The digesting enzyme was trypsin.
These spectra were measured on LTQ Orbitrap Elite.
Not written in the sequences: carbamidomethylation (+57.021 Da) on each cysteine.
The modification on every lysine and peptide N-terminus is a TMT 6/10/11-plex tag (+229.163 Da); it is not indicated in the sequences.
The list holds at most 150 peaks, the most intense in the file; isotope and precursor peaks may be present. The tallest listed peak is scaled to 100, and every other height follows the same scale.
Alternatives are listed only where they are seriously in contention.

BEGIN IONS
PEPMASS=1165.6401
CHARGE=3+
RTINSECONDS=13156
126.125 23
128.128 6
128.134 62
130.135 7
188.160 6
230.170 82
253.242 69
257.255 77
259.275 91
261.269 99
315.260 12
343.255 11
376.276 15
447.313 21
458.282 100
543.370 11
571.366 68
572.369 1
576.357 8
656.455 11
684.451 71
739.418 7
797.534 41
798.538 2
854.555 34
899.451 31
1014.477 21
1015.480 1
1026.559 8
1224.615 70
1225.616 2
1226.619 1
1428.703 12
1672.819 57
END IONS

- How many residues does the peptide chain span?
  25 residues in total.

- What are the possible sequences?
  IDIILGPVTCGPKPFGFPIDCYEAK
Confidence: 99%

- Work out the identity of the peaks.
  458.282 is b2+; 230.170 is whole tag; 684.451 is b4+; 1224.615 is y8+; 571.366 is b3+; 128.134 is reporter; 1672.819 is y12+; 797.534 is b5+; 854.555 is b6+; 899.451 is y5+; 126.125 is reporter; 447.313 is y2+; 1014.477 is y6+; 376.276 is y1+; 1428.703 is y10+; 315.260 is a1+; 343.255 is b1+; 543.370 is a3+; 656.455 is a4+; 576.357 is y3+; 130.135 is reporter; 739.418 is y4+; 128.128 is reporter; 798.538 is b5+ isotope; 1225.616 is y8+ isotope; 1015.480 is y6+ isotope; 1226.619 is y8+ 2nd isotope; 572.369 is b3+ isotope

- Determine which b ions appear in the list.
  b1, b2, b3, b4, b5 and b6.

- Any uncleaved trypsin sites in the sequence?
  No, none.

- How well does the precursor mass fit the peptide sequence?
  Expected m/z 1165.6393; deviation +0.7 ppm.